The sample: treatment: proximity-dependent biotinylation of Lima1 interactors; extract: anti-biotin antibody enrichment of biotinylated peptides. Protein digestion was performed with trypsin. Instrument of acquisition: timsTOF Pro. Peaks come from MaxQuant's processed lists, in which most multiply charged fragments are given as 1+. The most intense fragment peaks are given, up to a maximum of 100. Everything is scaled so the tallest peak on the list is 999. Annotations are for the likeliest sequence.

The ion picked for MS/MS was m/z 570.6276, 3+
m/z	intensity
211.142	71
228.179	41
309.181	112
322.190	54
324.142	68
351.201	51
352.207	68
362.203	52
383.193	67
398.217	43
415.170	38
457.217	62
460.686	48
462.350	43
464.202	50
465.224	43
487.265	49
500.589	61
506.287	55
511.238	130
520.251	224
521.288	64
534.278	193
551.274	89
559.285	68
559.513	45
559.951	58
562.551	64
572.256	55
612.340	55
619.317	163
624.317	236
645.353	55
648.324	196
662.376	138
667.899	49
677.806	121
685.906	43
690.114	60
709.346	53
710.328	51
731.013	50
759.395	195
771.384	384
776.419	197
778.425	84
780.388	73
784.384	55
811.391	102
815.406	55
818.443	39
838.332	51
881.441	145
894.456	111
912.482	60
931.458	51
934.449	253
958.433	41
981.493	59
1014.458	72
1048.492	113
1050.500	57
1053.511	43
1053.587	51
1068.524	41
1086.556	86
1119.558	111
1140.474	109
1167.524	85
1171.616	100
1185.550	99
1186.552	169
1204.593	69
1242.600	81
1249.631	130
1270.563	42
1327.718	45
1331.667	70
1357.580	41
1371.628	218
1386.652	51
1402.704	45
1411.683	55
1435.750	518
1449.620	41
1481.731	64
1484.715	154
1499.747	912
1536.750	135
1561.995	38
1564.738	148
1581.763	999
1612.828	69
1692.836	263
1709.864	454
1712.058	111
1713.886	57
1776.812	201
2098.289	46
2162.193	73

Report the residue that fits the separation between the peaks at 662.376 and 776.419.
The difference is 114.043, which corresponds to asparagine (N), residue mass 114.043.

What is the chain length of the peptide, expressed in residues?
13 amino acid residues.

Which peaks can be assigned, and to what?
| m/z | ion |
|---|---|
| 351.201 | y3 |
| 415.170 | int. HNY |
| 511.238 | y4 |
| 534.278 | int. PLWH |
| 551.274 | int. LWHN |
| 624.317 | y5 |
| 645.353 | b5-NH3 |
| 648.324 | int. PLWHN |
| 662.376 | b5 |
| 677.806 | y10-NH3(2+) |
| 759.395 | b6-NH3 |
| 771.384 | y6 |
| 776.419 | b6 |
| 811.391 | int. PLWHNY |
| 934.449 | y7 |
| 1048.492 | y8 |
| 1086.556 | b8 |
| 1185.550 | y9 |
| 1371.628 | y10 |
| 1484.715 | y11 |
| 1564.738 | y12-NH3 |
| 1581.763 | y12 |
| 1709.864 | precursor |

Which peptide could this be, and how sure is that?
{"KPLWHNYFLC(+57.02)GFK": 0.99}

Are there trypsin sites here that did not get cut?
Missed cleavages: none.

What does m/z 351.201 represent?
m/z 351.201 is identified as y3, representing the last 3 residues (GFK), charge 1+.